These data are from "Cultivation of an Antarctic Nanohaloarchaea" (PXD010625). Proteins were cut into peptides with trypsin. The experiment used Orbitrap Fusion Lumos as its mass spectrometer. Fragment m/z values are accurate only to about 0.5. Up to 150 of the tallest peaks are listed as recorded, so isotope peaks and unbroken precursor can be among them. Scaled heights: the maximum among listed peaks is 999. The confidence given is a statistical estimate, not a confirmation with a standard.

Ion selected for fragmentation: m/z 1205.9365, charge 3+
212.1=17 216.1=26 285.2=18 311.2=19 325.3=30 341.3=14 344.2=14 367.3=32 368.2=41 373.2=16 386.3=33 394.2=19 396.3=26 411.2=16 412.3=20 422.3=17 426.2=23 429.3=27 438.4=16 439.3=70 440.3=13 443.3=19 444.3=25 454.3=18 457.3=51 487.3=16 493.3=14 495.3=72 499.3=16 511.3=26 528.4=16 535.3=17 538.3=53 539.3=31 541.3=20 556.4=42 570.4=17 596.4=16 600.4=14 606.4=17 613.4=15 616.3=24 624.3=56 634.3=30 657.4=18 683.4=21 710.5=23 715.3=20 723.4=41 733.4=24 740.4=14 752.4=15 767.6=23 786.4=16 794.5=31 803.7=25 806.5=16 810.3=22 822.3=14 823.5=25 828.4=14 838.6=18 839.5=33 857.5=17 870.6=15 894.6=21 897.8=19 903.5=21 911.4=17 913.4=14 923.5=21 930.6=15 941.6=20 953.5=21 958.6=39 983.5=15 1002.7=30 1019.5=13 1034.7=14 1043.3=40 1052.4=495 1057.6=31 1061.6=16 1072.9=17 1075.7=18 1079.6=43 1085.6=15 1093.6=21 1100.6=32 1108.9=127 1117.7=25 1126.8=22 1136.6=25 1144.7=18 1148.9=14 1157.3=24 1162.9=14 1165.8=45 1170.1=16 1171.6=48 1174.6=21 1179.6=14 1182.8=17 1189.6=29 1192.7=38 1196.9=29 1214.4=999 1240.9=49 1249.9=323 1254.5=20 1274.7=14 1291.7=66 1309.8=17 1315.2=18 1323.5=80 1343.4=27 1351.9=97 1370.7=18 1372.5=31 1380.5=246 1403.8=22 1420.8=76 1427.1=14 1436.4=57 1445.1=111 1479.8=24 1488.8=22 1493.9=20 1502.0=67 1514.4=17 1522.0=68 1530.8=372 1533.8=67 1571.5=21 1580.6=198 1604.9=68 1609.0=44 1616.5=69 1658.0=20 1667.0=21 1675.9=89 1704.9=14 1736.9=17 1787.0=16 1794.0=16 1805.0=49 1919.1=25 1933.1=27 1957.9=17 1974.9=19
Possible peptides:
1) GLNTAVGDEGGFAPNLPSNEAALEVIREAVEGAGYK (0.99)
Modified residues: none
Molecular formula: C157H247N43O55
Theoretical neutral mass: 3614.7853 Da
Precursor mass error: +0.7 ppm
Matched intensity: 65%
Assignments:
mz,ion
367.3,y3
495.3,y5
624.3,y6
723.4,y7
794.5,y8
923.5,y9
1079.6,y10
1192.7,y11
1291.7,y12
1420.8,y13
1533.8,y14
767.6,y14++
1604.9,y15
1675.9,y16
1805.0,y17
1919.1,y18
1052.4,y20++
1108.9,y21++
1165.8,y22++
1214.4,y23++
1249.9,y24++
1323.5,y25++
1351.9,y26++
1380.5,y27++
1445.1,y28++
1530.8,y30++
1580.6,y31++
386.3,b4
457.3,b5
556.4,b6
1189.6,b13
1174.6,y11-H2O
1403.8,y13-NH3
368.2,b4-H2O
439.3,b5-H2O
538.3,b6-H2O
839.5,b9-H2O
953.5,b11-H2O
1100.6,b12-H2O
1171.6,b13-H2O
440.3,b5-H2O 13C